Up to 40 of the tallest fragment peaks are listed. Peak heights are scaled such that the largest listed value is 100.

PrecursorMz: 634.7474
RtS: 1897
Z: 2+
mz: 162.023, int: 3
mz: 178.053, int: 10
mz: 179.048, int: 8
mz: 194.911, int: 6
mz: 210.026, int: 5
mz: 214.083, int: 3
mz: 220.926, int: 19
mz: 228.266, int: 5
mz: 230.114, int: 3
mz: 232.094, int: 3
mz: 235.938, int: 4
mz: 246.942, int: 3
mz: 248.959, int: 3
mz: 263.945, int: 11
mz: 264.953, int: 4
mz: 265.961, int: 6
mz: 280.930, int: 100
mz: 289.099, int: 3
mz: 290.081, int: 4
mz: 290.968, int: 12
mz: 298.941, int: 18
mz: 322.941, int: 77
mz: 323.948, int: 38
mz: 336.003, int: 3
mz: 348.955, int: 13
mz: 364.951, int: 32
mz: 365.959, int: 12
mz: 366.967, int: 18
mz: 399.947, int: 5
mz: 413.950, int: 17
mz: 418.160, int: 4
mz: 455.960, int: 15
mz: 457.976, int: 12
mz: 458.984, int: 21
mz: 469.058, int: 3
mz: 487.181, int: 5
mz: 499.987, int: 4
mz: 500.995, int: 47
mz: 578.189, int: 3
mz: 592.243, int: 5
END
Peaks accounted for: 179.05 is y1, 592.24 is y5, 418.16 is b4, 290.08 is y2-NH3, 578.19 is b5, 289.10 is y2-H2O, 214.08 is b2-H2O, 232.09 is b2
Assignment: [+57.0215]-SSGEC[+57.0215]VPSTQC[+57.0215] 0.30; SSGE[+57.0215]C[+57.0215]VPSTQC[+57.0215] 0.05; something else 0.65
Neutral mass: 1267.480 Da

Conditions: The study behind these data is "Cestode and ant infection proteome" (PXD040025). The specimen is from Temnothorax nylanderi. The sample was digested using trypsin. Run on Q Exactive HF, fragmented with HCD.